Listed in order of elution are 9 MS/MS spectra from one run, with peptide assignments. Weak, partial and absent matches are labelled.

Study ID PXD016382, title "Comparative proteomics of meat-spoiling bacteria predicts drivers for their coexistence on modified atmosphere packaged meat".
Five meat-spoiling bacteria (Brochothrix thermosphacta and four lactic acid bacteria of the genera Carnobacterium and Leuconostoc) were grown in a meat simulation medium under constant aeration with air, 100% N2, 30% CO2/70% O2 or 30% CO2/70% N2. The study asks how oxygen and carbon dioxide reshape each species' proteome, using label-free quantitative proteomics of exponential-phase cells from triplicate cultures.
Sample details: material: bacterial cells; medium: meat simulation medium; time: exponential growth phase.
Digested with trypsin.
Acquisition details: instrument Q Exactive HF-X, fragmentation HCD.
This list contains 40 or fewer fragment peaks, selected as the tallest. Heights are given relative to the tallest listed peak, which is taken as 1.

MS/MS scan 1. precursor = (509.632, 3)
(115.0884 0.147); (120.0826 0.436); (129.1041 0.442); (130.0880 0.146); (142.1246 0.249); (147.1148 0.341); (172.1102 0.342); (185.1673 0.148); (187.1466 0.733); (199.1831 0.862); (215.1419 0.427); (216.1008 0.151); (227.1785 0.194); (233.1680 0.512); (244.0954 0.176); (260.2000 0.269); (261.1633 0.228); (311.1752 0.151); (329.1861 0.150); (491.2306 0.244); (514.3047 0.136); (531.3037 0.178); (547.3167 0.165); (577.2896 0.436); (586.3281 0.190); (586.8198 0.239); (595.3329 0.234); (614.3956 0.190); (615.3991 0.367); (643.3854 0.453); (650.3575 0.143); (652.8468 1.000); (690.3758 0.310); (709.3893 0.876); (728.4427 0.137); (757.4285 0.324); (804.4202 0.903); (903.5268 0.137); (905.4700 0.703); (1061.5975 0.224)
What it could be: {"IIEEQGKLTPELR at M+1": "35%"}
Measured neutral mass: 1525.874 Da (M+1 peak)
Interpreted peaks:
(115.0884 0.147) (?); (120.0826 0.436) (?); (129.1041 0.442) (?); (130.0880 0.146) (?); (142.1246 0.249) (?); (147.1148 0.341) (?); (172.1102 0.342) (?); (185.1673 0.148) (?); (187.1466 0.733) (?); (199.1831 0.862) (a(2)); (215.1419 0.427) (?); (216.1008 0.151) (?); (227.1785 0.194) (b(2)); (233.1680 0.512) (?); (244.0954 0.176) (?); (260.2000 0.269) (?); (261.1633 0.228) (?); (311.1752 0.151) (?); (329.1861 0.150) (?); (491.2306 0.244) (?); (514.3047 0.136) (y(4)); (531.3037 0.178) (?); (547.3167 0.165) (?); (577.2896 0.436) (?); (586.3281 0.190) (?); (586.8198 0.239) (?); (595.3329 0.234) (?); (614.3956 0.190) (?); (615.3991 0.367) (?); (643.3854 0.453) (?); (650.3575 0.143) (y(11)++); (652.8468 1.000) (?); (690.3758 0.310) (?); (709.3893 0.876) (?); (728.4427 0.137) (y(6)); (757.4285 0.324) (?); (804.4202 0.903) (?); (903.5268 0.137) (?); (905.4700 0.703) (?); (1061.5975 0.224) (?)

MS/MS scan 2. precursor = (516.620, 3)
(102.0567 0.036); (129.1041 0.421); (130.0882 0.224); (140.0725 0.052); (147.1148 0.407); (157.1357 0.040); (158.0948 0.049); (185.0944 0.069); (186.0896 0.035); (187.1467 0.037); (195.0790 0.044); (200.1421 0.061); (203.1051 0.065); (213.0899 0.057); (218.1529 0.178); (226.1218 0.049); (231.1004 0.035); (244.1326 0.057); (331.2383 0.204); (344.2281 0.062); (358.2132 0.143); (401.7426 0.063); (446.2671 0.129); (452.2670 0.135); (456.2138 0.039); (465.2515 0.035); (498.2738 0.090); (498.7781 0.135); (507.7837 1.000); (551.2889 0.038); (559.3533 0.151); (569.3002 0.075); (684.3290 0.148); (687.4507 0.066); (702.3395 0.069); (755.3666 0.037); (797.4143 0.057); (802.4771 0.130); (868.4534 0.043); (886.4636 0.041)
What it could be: none found
Measured neutral mass: 1546.838 Da

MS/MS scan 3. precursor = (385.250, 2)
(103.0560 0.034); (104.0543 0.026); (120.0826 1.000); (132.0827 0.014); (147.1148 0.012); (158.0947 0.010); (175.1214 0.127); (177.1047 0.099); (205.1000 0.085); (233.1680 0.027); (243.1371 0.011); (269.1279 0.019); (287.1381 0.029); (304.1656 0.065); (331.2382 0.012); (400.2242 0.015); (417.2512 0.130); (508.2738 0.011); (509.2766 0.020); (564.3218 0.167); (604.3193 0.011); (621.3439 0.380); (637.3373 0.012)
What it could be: unknown
Measured neutral mass: 768.485 Da

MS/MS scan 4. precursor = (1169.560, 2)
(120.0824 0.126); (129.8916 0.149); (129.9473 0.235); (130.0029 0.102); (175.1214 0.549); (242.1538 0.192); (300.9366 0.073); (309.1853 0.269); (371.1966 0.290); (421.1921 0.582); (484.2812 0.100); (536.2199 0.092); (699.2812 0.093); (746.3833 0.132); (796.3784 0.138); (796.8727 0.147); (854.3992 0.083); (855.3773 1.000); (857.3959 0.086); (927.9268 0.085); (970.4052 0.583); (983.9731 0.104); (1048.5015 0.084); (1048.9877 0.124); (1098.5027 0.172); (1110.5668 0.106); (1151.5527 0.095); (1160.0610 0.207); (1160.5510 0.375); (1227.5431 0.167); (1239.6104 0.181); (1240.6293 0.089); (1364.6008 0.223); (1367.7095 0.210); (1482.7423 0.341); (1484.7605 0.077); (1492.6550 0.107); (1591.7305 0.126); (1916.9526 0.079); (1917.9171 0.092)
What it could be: {"LQELFDVQHEKN[Deamidated]GVYDMDR at M+1": "90%"}
Theoretical neutral mass: 2336.0743 Da
Backbone bonds with an ion: 14 of 18
Taxon: Carnobacterium divergens
Measured neutral mass: 2337.105 Da (M+1 peak)
Interpreted peaks:
(120.0824 0.126) (F immonium); (129.8916 0.149) (?); (129.9473 0.235) (?); (130.0029 0.102) (?); (175.1214 0.549) (y(1)); (242.1538 0.192) (b(2)); (300.9366 0.073) (?); (309.1853 0.269) (?); (371.1966 0.290) (b(3)); (421.1921 0.582) (y(3)); (484.2812 0.100) (b(4)); (536.2199 0.092) (y(4)); (699.2812 0.093) (y(5)); (746.3833 0.132) (b(6)); (796.3784 0.138) (y(13)++); (796.8727 0.147) (y(13)++ iso1); (854.3992 0.083) (?); (855.3773 1.000) (y(7)); (857.3959 0.086) (?); (927.9268 0.085) (?); (970.4052 0.583) (y(8)); (983.9731 0.104) (y(16)++); (1048.5015 0.084) (y(17)++); (1048.9877 0.124) (?); (1098.5027 0.172) (y(9)); (1110.5668 0.106) (b(9)); (1151.5527 0.095) (?); (1160.0610 0.207) (precursor-H2O++); (1160.5510 0.375) (precursor-NH3++); (1227.5431 0.167) (y(10)); (1239.6104 0.181) (b(10)); (1240.6293 0.089) (?); (1364.6008 0.223) (y(11)); (1367.7095 0.210) (b(11)); (1482.7423 0.341) (b(12)); (1484.7605 0.077) (?); (1492.6550 0.107) (y(12)); (1591.7305 0.126) (y(13)); (1916.9526 0.079) (b(16)); (1917.9171 0.092) (?)

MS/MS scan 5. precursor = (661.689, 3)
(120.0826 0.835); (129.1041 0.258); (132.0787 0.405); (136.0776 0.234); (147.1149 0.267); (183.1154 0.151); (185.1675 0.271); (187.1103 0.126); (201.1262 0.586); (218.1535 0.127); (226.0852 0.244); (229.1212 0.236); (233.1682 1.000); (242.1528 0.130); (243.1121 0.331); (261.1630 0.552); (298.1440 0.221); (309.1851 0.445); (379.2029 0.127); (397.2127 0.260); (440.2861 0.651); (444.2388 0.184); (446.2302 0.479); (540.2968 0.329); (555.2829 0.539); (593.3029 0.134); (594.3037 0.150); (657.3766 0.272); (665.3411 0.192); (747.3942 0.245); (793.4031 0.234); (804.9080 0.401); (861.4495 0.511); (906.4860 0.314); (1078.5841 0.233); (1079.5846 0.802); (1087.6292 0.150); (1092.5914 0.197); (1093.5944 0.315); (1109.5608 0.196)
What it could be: {"LFIDNYEGQSGKLEQLK at M+1": "90%"}
Theoretical neutral mass: 1981.0157 Da
Backbone bonds with an ion: 5 of 16
Measured neutral mass: 1982.045 Da (M+1 peak)
Interpreted peaks:
(120.0826 0.835) (F immonium); (129.1041 0.258) (y(1)-H2O); (132.0787 0.405) (?); (136.0776 0.234) (Y immonium); (147.1149 0.267) (y(1)); (183.1154 0.151) (?); (185.1675 0.271) (?); (187.1103 0.126) (?); (201.1262 0.586) (?); (218.1535 0.127) (?); (226.0852 0.244) (?); (229.1212 0.236) (?); (233.1682 1.000) (a(2)); (242.1528 0.130) (?); (243.1121 0.331) (?); (261.1630 0.552) (b(2)); (298.1440 0.221) (?); (309.1851 0.445) (?); (379.2029 0.127) (?); (397.2127 0.260) (?); (440.2861 0.651) (?); (444.2388 0.184) (?); (446.2302 0.479) (?); (540.2968 0.329) (?); (555.2829 0.539) (?); (593.3029 0.134) (?); (594.3037 0.150) (?); (657.3766 0.272) (?); (665.3411 0.192) (?); (747.3942 0.245) (y(13)++); (793.4031 0.234) (?); (804.9080 0.401) (y(14)++); (861.4495 0.511) (y(15)++); (906.4860 0.314) (?); (1078.5841 0.233) (?); (1079.5846 0.802) (?); (1087.6292 0.150) (y(10)); (1092.5914 0.197) (?); (1093.5944 0.315) (?); (1109.5608 0.196) (?)

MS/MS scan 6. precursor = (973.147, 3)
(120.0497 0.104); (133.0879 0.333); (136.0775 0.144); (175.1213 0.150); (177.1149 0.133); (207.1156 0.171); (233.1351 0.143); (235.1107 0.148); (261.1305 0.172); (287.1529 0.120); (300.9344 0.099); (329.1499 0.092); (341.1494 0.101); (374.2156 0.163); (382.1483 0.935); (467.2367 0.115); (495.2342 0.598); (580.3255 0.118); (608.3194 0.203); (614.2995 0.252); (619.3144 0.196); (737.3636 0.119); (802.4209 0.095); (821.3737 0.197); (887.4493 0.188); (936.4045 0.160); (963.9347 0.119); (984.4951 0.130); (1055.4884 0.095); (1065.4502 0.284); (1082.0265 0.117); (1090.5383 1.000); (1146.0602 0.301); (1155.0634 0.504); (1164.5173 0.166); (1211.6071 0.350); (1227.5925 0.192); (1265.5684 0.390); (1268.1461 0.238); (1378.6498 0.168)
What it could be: {"AYM[Oxidation]LIEPDLSFNKITVEDSDSEVER at M+1": "99%"}
Theoretical neutral mass: 2915.3746 Da
Backbone bonds with an ion: 14 of 24
Taxon: Carnobacterium divergens
Measured neutral mass: 2916.419 Da (M+1 peak)
Interpreted peaks:
(120.0497 0.104) (?); (133.0879 0.333) (?); (136.0775 0.144) (Y immonium); (175.1213 0.150) (y(1)); (177.1149 0.133) (?); (207.1156 0.171) (a(2)); (233.1351 0.143) (internal M[Oxidation]L-CO); (235.1107 0.148) (b(2)); (261.1305 0.172) (internal M[Oxidation]L); (287.1529 0.120) (?); (300.9344 0.099) (?); (329.1499 0.092) (?); (341.1494 0.101) (?); (374.2156 0.163) (internal M[Oxidation]LI); (382.1483 0.935) (b(3)); (467.2367 0.115) (a(4)); (495.2342 0.598) (b(4)); (580.3255 0.118) (a(5)); (608.3194 0.203) (b(5)); (614.2995 0.252) (?); (619.3144 0.196) (y(5)); (737.3636 0.119) (b(6)); (802.4209 0.095) (?); (821.3737 0.197) (y(7)); (887.4493 0.188) (?); (936.4045 0.160) (y(8)); (963.9347 0.119) (?); (984.4951 0.130) (y(17)++); (1055.4884 0.095) (?); (1065.4502 0.284) (y(9)); (1082.0265 0.117) (y(19)-NH3++); (1090.5383 1.000) (y(19)++); (1146.0602 0.301) (y(20)-H2O++); (1155.0634 0.504) (y(20)++); (1164.5173 0.166) (y(10)); (1211.6071 0.350) (y(21)++); (1227.5925 0.192) (?); (1265.5684 0.390) (y(11)); (1268.1461 0.238) (y(22)++); (1378.6498 0.168) (y(12))

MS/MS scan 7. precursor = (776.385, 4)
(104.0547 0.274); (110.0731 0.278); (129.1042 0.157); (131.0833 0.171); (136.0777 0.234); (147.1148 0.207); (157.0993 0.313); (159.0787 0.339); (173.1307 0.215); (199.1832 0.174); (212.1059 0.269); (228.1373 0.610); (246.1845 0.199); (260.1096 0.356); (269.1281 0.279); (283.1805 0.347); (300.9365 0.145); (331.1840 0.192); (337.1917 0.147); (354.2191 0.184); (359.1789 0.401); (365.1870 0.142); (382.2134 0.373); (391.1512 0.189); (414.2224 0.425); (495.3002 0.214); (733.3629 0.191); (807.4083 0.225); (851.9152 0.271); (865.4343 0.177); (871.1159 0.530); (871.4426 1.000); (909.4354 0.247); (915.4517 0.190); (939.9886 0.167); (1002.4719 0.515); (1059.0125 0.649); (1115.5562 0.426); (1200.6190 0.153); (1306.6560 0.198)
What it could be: {"VGAMMPN[Deamidated]GLIIWDGELRGEASHGMIC[Carbamidomethyl]SAK at M+1": "85%"}
Theoretical neutral mass: 3100.4603 Da
Backbone bonds with an ion: 11 of 28
Measured neutral mass: 3101.511 Da (M+1 peak)
Interpreted peaks:
(104.0547 0.274) (M immonium); (110.0731 0.278) (H immonium); (129.1042 0.157) (a(2)); (131.0833 0.171) (?); (136.0777 0.234) (?); (147.1148 0.207) (y(1)); (157.0993 0.313) (b(2)); (159.0787 0.339) (?); (173.1307 0.215) (?); (199.1832 0.174) (?); (212.1059 0.269) (?); (228.1373 0.610) (b(3)); (246.1845 0.199) (?); (260.1096 0.356) (internal GAM); (269.1281 0.279) (?); (283.1805 0.347) (?); (300.9365 0.145) (?); (331.1840 0.192) (a(4)); (337.1917 0.147) (?); (354.2191 0.184) (?); (359.1789 0.401) (b(4)); (365.1870 0.142) (?); (382.2134 0.373) (?); (391.1512 0.189) (internal GAMM); (414.2224 0.425) (?); (495.3002 0.214) (?); (733.3629 0.191) (?); (807.4083 0.225) (?); (851.9152 0.271) (y(16)++); (865.4343 0.177) (?); (871.1159 0.530) (?); (871.4426 1.000) (y(24)+++); (909.4354 0.247) (y(17)++); (915.4517 0.190) (?); (939.9886 0.167) (?); (1002.4719 0.515) (y(18)++); (1059.0125 0.649) (y(19)++); (1115.5562 0.426) (y(20)++); (1200.6190 0.153) (y(22)++); (1306.6560 0.198) (y(24)++)

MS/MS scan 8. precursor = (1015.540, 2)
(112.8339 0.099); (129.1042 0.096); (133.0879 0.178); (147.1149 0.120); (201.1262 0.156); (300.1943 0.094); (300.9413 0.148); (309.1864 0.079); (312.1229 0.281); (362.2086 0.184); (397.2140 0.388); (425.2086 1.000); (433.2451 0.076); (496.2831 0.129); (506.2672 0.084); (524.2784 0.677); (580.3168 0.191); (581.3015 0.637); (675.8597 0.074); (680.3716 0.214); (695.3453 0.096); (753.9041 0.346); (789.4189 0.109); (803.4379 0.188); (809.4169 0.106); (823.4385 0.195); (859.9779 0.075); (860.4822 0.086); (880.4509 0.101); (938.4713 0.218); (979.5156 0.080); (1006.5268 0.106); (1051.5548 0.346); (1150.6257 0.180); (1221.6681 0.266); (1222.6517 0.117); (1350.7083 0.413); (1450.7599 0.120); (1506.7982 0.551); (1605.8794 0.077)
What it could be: {"[Glu->pyro-Glu]-EAELVGVEAVIDKDFASQK": "75%"}
Measured neutral mass: 2029.065 Da
Interpreted peaks:
(112.8339 0.099) (?); (129.1042 0.096) (y(1)-H2O); (133.0879 0.178) (?); (147.1149 0.120) (y(1)); (201.1262 0.156) (?); (300.1943 0.094) (?); (300.9413 0.148) (?); (309.1864 0.079) (?); (312.1229 0.281) (b(3)); (362.2086 0.184) (y(3)); (397.2140 0.388) (a(4)); (425.2086 1.000) (b(4)); (433.2451 0.076) (y(4)); (496.2831 0.129) (a(5)); (506.2672 0.084) (b(5)-H2O); (524.2784 0.677) (b(5)); (580.3168 0.191) (y(5)); (581.3015 0.637) (b(6)); (675.8597 0.074) (y(12)++); (680.3716 0.214) (b(7)); (695.3453 0.096) (y(6)); (753.9041 0.346) (y(14)++); (789.4189 0.109) (?); (803.4379 0.188) (y(15)++); (809.4169 0.106) (b(8)); (823.4385 0.195) (y(7)); (859.9779 0.075) (y(16)++); (860.4822 0.086) (y(16)++ iso1); (880.4509 0.101) (b(9)); (938.4713 0.218) (y(8)); (979.5156 0.080) (b(10)); (1006.5268 0.106) (precursor-H2O++); (1051.5548 0.346) (y(9)); (1150.6257 0.180) (y(10)); (1221.6681 0.266) (y(11)); (1222.6517 0.117) (?); (1350.7083 0.413) (y(12)); (1450.7599 0.120) (b(14)); (1506.7982 0.551) (y(14)); (1605.8794 0.077) (y(15))

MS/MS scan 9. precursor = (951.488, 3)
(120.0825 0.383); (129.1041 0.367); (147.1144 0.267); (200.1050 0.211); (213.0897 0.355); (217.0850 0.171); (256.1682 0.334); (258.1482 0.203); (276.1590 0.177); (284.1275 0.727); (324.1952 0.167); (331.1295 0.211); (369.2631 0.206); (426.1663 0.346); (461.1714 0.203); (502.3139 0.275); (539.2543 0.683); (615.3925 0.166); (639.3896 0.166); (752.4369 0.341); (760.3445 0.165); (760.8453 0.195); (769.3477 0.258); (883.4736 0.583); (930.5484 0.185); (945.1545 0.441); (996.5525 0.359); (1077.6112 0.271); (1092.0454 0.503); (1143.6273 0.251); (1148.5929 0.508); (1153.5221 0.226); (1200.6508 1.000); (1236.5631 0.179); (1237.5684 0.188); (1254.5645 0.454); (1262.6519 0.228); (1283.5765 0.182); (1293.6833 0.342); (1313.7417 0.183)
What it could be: {"TDNLQANHQMTPDAIGFIMSYLIEK at M+2": "90%"}
Theoretical neutral mass: 2849.3728 Da
Backbone bonds with an ion: 12 of 24
Measured neutral mass: 2851.442 Da (M+2 peak)
Interpreted peaks:
(120.0825 0.383) (F immonium); (129.1041 0.367) (y(1)-H2O); (147.1144 0.267) (y(1)); (200.1050 0.211) (internal QA); (213.0897 0.355) (internal PD); (217.0850 0.171) (b(2)); (256.1682 0.334) (?); (258.1482 0.203) (y(2)-H2O); (276.1590 0.177) (y(2)); (284.1275 0.727) (internal PDA); (324.1952 0.167) (y(5)-H2O++); (331.1295 0.211) (b(3)); (369.2631 0.206) (?); (426.1663 0.346) (?); (461.1714 0.203) (?); (502.3139 0.275) (?); (539.2543 0.683) (?); (615.3925 0.166) (?); (639.3896 0.166) (?); (752.4369 0.341) (y(6)); (760.3445 0.165) (b(14)-H2O++); (760.8453 0.195) (b(14)-H2O++ iso1); (769.3477 0.258) (b(14)++); (883.4736 0.583) (y(7)); (930.5484 0.185) (?); (945.1545 0.441) (?); (996.5525 0.359) (y(8)); (1077.6112 0.271) (?); (1092.0454 0.503) (?); (1143.6273 0.251) (y(9)); (1148.5929 0.508) (?); (1153.5221 0.226) (b(10)); (1200.6508 1.000) (y(10)); (1236.5631 0.179) (b(11)-H2O); (1237.5684 0.188) (b(11)-H2O iso1); (1254.5645 0.454) (b(11)); (1262.6519 0.228) (?); (1283.5765 0.182) (?); (1293.6833 0.342) (?); (1313.7417 0.183) (y(11))